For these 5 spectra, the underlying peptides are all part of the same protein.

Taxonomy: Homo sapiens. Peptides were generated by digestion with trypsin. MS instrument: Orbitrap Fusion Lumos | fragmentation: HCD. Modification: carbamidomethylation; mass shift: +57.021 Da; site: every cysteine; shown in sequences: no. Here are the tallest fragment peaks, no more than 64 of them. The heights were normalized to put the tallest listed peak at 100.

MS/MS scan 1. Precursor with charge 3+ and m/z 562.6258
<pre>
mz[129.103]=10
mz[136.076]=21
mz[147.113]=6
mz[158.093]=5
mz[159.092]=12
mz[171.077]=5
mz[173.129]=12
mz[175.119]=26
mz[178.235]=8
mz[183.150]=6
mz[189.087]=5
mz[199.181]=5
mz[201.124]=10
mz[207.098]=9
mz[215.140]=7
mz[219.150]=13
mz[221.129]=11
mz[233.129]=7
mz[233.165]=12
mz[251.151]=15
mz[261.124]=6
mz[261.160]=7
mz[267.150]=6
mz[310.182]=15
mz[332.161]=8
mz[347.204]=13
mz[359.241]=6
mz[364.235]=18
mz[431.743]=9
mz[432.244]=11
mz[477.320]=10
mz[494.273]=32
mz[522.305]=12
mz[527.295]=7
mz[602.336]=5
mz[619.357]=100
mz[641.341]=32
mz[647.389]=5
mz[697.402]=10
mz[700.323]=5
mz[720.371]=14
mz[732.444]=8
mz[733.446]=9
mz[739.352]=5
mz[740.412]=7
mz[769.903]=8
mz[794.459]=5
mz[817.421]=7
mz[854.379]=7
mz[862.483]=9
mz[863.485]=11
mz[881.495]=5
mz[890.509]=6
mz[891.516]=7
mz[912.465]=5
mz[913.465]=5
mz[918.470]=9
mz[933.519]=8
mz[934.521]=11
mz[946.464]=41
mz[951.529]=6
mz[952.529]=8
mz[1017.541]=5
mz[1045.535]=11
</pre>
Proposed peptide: FVDRLEGEVFFATR
Confidence in the match: confident
Peak annotations:
<pre>
mz[129.103]=10 = ?
mz[136.076]=21 = ?
mz[147.113]=6 = ?
mz[158.093]=5 = y1-NH3
mz[159.092]=12 = ?
mz[171.077]=5 = ?
mz[173.129]=12 = ?
mz[175.119]=26 = y1
mz[178.235]=8 = ?
mz[183.150]=6 = ?
mz[189.087]=5 = ?
mz[199.181]=5 = ?
mz[201.124]=10 = ?
mz[207.098]=9 = ?
mz[215.140]=7 = ?
mz[219.150]=13 = a2
mz[221.129]=11 = ?
mz[233.129]=7 = ?
mz[233.165]=12 = ?
mz[251.151]=15 = ?
mz[261.124]=6 = ?
mz[261.160]=7 = ?
mz[267.150]=6 = ?
mz[310.182]=15 = ?
mz[332.161]=8 = ?
mz[347.204]=13 = y3
mz[359.241]=6 = ?
mz[364.235]=18 = ?
mz[431.743]=9 = ?
mz[432.244]=11 = ?
mz[477.320]=10 = ?
mz[494.273]=32 = y4
mz[522.305]=12 = ?
mz[527.295]=7 = ?
mz[602.336]=5 = ?
mz[619.357]=100 = ?
mz[641.341]=32 = y5
mz[647.389]=5 = ?
mz[697.402]=10 = ?
mz[700.323]=5 = ?
mz[720.371]=14 = y12^2
mz[732.444]=8 = ?
mz[733.446]=9 = ?
mz[739.352]=5 = ?
mz[740.412]=7 = y6
mz[769.903]=8 = y13^2
mz[794.459]=5 = ?
mz[817.421]=7 = b7
mz[854.379]=7 = ?
mz[862.483]=9 = ?
mz[863.485]=11 = ?
mz[881.495]=5 = ?
mz[890.509]=6 = ?
mz[891.516]=7 = ?
mz[912.465]=5 = ?
mz[913.465]=5 = ?
mz[918.470]=9 = a8
mz[933.519]=8 = ?
mz[934.521]=11 = ?
mz[946.464]=41 = b8
mz[951.529]=6 = ?
mz[952.529]=8 = ?
mz[1017.541]=5 = a9
mz[1045.535]=11 = b9
</pre>

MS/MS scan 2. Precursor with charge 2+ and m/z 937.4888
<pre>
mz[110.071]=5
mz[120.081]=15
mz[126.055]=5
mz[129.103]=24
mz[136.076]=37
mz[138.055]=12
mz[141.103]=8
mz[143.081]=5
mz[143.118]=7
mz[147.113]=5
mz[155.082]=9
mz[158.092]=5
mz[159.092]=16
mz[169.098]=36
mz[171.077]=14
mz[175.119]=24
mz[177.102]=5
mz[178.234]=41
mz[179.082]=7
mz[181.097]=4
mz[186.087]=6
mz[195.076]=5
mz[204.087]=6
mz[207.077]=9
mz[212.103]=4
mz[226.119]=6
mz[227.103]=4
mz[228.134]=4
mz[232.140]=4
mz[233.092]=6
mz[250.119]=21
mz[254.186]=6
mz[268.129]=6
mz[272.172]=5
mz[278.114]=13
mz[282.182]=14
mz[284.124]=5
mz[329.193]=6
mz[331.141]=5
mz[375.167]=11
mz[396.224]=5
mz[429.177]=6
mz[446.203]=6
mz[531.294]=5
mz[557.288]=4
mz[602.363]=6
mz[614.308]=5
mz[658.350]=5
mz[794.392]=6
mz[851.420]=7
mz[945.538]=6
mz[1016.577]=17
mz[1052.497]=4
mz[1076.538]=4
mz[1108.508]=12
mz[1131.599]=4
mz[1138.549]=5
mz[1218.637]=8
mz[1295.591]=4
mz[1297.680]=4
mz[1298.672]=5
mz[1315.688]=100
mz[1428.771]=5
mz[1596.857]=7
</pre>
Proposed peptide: NYPAIPSDATLEVQSLR
Confidence in the match: confident
Peak annotations:
<pre>
mz[110.071]=5 = ?
mz[120.081]=15 = ?
mz[126.055]=5 = ?
mz[129.103]=24 = ?
mz[136.076]=37 = immonium Y
mz[138.055]=12 = ?
mz[141.103]=8 = internal PA-CO
mz[143.081]=5 = ?
mz[143.118]=7 = ?
mz[147.113]=5 = ?
mz[155.082]=9 = ?
mz[158.092]=5 = y1-NH3
mz[159.092]=16 = ?
mz[169.098]=36 = internal PA
mz[171.077]=14 = ?
mz[175.119]=24 = y1
mz[177.102]=5 = ?
mz[178.234]=41 = ?
mz[179.082]=7 = ?
mz[181.097]=4 = ?
mz[186.087]=6 = ?
mz[195.076]=5 = ?
mz[204.087]=6 = ?
mz[207.077]=9 = ?
mz[212.103]=4 = ?
mz[226.119]=6 = ?
mz[227.103]=4 = ?
mz[228.134]=4 = internal VQ
mz[232.140]=4 = ?
mz[233.092]=6 = ?
mz[250.119]=21 = a2
mz[254.186]=6 = ?
mz[268.129]=6 = ?
mz[272.172]=5 = ?
mz[278.114]=13 = b2
mz[282.182]=14 = internal PAI
mz[284.124]=5 = ?
mz[329.193]=6 = ?
mz[331.141]=5 = ?
mz[375.167]=11 = b3
mz[396.224]=5 = ?
mz[429.177]=6 = b4-NH3
mz[446.203]=6 = b4
mz[531.294]=5 = ?
mz[557.288]=4 = ?
mz[602.363]=6 = y5
mz[614.308]=5 = ?
mz[658.350]=5 = y12^2
mz[794.392]=6 = ?
mz[851.420]=7 = ?
mz[945.538]=6 = y8
mz[1016.577]=17 = y9
mz[1052.497]=4 = ?
mz[1076.538]=4 = ?
mz[1108.508]=12 = ?
mz[1131.599]=4 = y10
mz[1138.549]=5 = ?
mz[1218.637]=8 = y11
mz[1295.591]=4 = ?
mz[1297.680]=4 = y12-H2O
mz[1298.672]=5 = y12-NH3
mz[1315.688]=100 = y12
mz[1428.771]=5 = y13
mz[1596.857]=7 = y15
</pre>

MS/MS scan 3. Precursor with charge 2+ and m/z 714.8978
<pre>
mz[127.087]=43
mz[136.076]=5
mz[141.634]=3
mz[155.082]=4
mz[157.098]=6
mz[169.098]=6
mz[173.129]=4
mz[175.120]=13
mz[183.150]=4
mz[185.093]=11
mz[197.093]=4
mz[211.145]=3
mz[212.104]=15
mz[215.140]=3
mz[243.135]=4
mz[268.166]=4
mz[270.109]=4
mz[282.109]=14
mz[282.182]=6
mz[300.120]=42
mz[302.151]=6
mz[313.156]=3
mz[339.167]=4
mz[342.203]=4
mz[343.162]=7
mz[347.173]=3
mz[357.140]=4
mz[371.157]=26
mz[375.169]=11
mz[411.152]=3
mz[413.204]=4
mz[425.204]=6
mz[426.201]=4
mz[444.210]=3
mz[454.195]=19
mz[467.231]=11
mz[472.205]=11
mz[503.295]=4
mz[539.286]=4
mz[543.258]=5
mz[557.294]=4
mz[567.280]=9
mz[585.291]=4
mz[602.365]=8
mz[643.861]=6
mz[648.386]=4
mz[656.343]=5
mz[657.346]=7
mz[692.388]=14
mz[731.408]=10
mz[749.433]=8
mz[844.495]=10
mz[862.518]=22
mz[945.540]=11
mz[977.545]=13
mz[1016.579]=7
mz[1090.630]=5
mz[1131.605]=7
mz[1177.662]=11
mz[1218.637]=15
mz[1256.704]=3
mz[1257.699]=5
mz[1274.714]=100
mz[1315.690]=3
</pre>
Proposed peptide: IPSDATLEVQSLR
Confidence in the match: fairly confident
Peak annotations:
<pre>
mz[127.087]=43 = ?
mz[136.076]=5 = ?
mz[141.634]=3 = ?
mz[155.082]=4 = ?
mz[157.098]=6 = ?
mz[169.098]=6 = ?
mz[173.129]=4 = ?
mz[175.120]=13 = y1
mz[183.150]=4 = a2
mz[185.093]=11 = ?
mz[197.093]=4 = ?
mz[211.145]=3 = b2
mz[212.104]=15 = ?
mz[215.140]=3 = ?
mz[243.135]=4 = ?
mz[268.166]=4 = ?
mz[270.109]=4 = ?
mz[282.109]=14 = ?
mz[282.182]=6 = ?
mz[300.120]=42 = ?
mz[302.151]=6 = ?
mz[313.156]=3 = ?
mz[339.167]=4 = ?
mz[342.203]=4 = ?
mz[343.162]=7 = ?
mz[347.173]=3 = ?
mz[357.140]=4 = ?
mz[371.157]=26 = ?
mz[375.169]=11 = ?
mz[411.152]=3 = ?
mz[413.204]=4 = b4
mz[425.204]=6 = ?
mz[426.201]=4 = ?
mz[444.210]=3 = ?
mz[454.195]=19 = ?
mz[467.231]=11 = ?
mz[472.205]=11 = ?
mz[503.295]=4 = y4
mz[539.286]=4 = ?
mz[543.258]=5 = ?
mz[557.294]=4 = a6
mz[567.280]=9 = b6-H2O
mz[585.291]=4 = b6
mz[602.365]=8 = y5
mz[643.861]=6 = ?
mz[648.386]=4 = ?
mz[656.343]=5 = ?
mz[657.346]=7 = ?
mz[692.388]=14 = ?
mz[731.408]=10 = y6
mz[749.433]=8 = ?
mz[844.495]=10 = y7
mz[862.518]=22 = ?
mz[945.540]=11 = y8
mz[977.545]=13 = ?
mz[1016.579]=7 = y9
mz[1090.630]=5 = ?
mz[1131.605]=7 = y10
mz[1177.662]=11 = ?
mz[1218.637]=15 = y11
mz[1256.704]=3 = ?
mz[1257.699]=5 = ?
mz[1274.714]=100 = ?
mz[1315.690]=3 = y12
</pre>

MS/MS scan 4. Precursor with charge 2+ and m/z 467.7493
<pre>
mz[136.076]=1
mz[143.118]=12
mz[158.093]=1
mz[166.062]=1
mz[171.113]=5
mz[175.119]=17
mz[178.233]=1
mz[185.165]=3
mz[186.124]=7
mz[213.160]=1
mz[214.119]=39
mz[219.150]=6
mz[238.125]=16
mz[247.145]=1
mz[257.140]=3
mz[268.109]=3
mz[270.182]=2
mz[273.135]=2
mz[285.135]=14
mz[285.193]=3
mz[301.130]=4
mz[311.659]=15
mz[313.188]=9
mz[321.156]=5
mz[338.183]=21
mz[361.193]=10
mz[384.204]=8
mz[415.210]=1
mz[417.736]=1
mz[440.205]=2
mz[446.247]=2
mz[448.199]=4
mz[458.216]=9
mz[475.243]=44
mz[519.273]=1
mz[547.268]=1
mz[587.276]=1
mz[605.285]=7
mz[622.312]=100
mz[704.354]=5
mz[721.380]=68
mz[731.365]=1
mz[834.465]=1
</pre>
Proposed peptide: [Carbamyl]-GIVFHYR
Confidence in the match: fairly confident
Peak annotations:
<pre>
mz[136.076]=1 = immonium Y
mz[143.118]=12 = ?
mz[158.093]=1 = y1-NH3
mz[166.062]=1 = ?
mz[171.113]=5 = ?
mz[175.119]=17 = y1
mz[178.233]=1 = ?
mz[185.165]=3 = internal IV-CO
mz[186.124]=7 = a2
mz[213.160]=1 = internal IV
mz[214.119]=39 = b2
mz[219.150]=6 = internal VF-CO
mz[238.125]=16 = ?
mz[247.145]=1 = internal VF
mz[257.140]=3 = internal FH-CO
mz[268.109]=3 = ?
mz[270.182]=2 = ?
mz[273.135]=2 = internal HY-CO
mz[285.135]=14 = internal FH
mz[285.193]=3 = a3
mz[301.130]=4 = internal HY
mz[311.659]=15 = y4^2
mz[313.188]=9 = b3
mz[321.156]=5 = y2-NH3
mz[338.183]=21 = y2
mz[361.193]=10 = y5^2
mz[384.204]=8 = internal VFH
mz[415.210]=1 = ?
mz[417.736]=1 = y6^2
mz[440.205]=2 = ?
mz[446.247]=2 = ?
mz[448.199]=4 = internal FHY
mz[458.216]=9 = y3-NH3
mz[475.243]=44 = y3
mz[519.273]=1 = ?
mz[547.268]=1 = internal VFHY
mz[587.276]=1 = ?
mz[605.285]=7 = y4-NH3
mz[622.312]=100 = y4
mz[704.354]=5 = y5-NH3
mz[721.380]=68 = y5
mz[731.365]=1 = ?
mz[834.465]=1 = y6
</pre>

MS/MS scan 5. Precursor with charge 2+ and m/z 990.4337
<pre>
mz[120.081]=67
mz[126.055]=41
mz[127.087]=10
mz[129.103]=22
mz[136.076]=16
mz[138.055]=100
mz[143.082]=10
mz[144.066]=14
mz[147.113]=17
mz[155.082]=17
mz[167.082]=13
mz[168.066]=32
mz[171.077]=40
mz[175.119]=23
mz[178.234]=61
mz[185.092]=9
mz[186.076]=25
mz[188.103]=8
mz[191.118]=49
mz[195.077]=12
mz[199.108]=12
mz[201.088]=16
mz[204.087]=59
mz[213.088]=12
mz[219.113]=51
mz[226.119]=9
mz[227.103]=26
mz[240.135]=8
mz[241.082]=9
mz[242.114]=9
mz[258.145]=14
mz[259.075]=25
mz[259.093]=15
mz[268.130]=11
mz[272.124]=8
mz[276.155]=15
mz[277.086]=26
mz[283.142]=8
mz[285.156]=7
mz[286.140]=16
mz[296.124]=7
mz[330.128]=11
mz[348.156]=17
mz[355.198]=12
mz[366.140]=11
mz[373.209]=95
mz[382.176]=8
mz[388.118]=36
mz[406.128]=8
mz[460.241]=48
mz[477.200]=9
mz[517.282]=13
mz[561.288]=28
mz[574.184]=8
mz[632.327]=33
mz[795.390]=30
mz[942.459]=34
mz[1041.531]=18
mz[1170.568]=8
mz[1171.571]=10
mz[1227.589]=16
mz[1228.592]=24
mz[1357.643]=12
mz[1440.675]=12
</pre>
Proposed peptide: FAEEM[Oxidation]EGEVFYATSPEK
Confidence in the match: confident
Peak annotations:
<pre>
mz[120.081]=67 = immonium F
mz[126.055]=41 = ?
mz[127.087]=10 = ?
mz[129.103]=22 = y1-H2O
mz[136.076]=16 = immonium Y
mz[138.055]=100 = ?
mz[143.082]=10 = ?
mz[144.066]=14 = ?
mz[147.113]=17 = y1
mz[155.082]=17 = ?
mz[167.082]=13 = ?
mz[168.066]=32 = ?
mz[171.077]=40 = ?
mz[175.119]=23 = ?
mz[178.234]=61 = ?
mz[185.092]=9 = ?
mz[186.076]=25 = ?
mz[188.103]=8 = ?
mz[191.118]=49 = a2
mz[195.077]=12 = ?
mz[199.108]=12 = ?
mz[201.088]=16 = ?
mz[204.087]=59 = ?
mz[213.088]=12 = ?
mz[219.113]=51 = b2
mz[226.119]=9 = ?
mz[227.103]=26 = ?
mz[240.135]=8 = ?
mz[241.082]=9 = ?
mz[242.114]=9 = ?
mz[258.145]=14 = y2-H2O
mz[259.075]=25 = ?
mz[259.093]=15 = ?
mz[268.130]=11 = internal GEV-H2O
mz[272.124]=8 = ?
mz[276.155]=15 = y2
mz[277.086]=26 = ?
mz[283.142]=8 = ?
mz[285.156]=7 = ?
mz[286.140]=16 = internal GEV
mz[296.124]=7 = ?
mz[330.128]=11 = internal AEE
mz[348.156]=17 = b3
mz[355.198]=12 = y3-H2O
mz[366.140]=11 = ?
mz[373.209]=95 = y3
mz[382.176]=8 = internal FYA
mz[388.118]=36 = internal EEM[Oxidation]-H2O
mz[406.128]=8 = internal EEM[Oxidation]
mz[460.241]=48 = y4
mz[477.200]=9 = b4
mz[517.282]=13 = ?
mz[561.288]=28 = y5
mz[574.184]=8 = ?
mz[632.327]=33 = y6
mz[795.390]=30 = y7
mz[942.459]=34 = y8
mz[1041.531]=18 = y9
mz[1170.568]=8 = y10
mz[1171.571]=10 = y10 13C
mz[1227.589]=16 = y11
mz[1228.592]=24 = y11 13C
mz[1357.643]=12 = ?
mz[1440.675]=12 = ?
</pre>

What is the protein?
Aggrecan core protein (ACAN, P16112).